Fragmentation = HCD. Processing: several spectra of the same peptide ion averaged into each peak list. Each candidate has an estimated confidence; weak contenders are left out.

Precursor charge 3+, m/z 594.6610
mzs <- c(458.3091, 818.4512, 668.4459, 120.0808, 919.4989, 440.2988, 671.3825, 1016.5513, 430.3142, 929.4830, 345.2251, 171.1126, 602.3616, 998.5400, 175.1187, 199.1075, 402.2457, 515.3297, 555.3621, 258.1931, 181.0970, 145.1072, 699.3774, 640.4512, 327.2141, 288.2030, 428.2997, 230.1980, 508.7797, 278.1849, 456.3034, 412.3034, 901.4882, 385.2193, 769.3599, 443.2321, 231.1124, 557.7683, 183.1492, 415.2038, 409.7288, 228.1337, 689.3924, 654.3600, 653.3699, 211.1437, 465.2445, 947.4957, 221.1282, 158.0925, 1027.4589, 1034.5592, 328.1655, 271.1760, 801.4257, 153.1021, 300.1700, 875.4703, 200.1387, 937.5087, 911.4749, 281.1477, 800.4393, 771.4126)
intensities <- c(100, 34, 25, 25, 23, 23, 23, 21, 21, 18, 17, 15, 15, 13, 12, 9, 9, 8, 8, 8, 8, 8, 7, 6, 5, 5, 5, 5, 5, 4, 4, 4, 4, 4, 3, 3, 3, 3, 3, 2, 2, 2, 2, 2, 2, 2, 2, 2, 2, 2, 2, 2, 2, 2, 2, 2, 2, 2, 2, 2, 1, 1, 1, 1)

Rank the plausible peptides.
[+144.1021]-ISLPLPTFS[+79.9663]SLNLR, probability 95% or [+144.1021]-ISLPLPTFSS[+79.9663]LNLR, probability 5%
The fragments leave the site open.

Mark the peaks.
b3 (458.3091), y7-H3PO4 (818.4512), b5 (668.4459), imm. F (120.0808), y8-H3PO4 (919.4989), b3-H2O (440.2988), y6-H3PO4 (671.3825), y9-H3PO4 (1016.5513), a3 (430.3142), b2 (345.2251), PT-CO internal (171.1126), y5 (602.3616), y1 (175.1187), PT internal (199.1075), y3 (402.2457), y4 (515.3297), b4 (555.3621), b1 (258.1931), PT-H2O internal (181.0970), cleaved tag (145.1072), a5 (640.4512), b2-H2O (327.2141), y2 (288.2030), a1 (230.1980), y9-H3PO4^2 (508.7797), y3-NH3 (385.2193), y6 (769.3599), y9^2 (557.7683), LP-CO internal (183.1492), y7-H3PO4^2 (409.7288), LN internal (228.1337), LP internal (211.1437), y1-NH3 (158.0925), y2-NH3 (271.1760), LN-CO internal (200.1387)

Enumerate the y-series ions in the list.
y1, y2, y3, y4, y5, y6 and y9.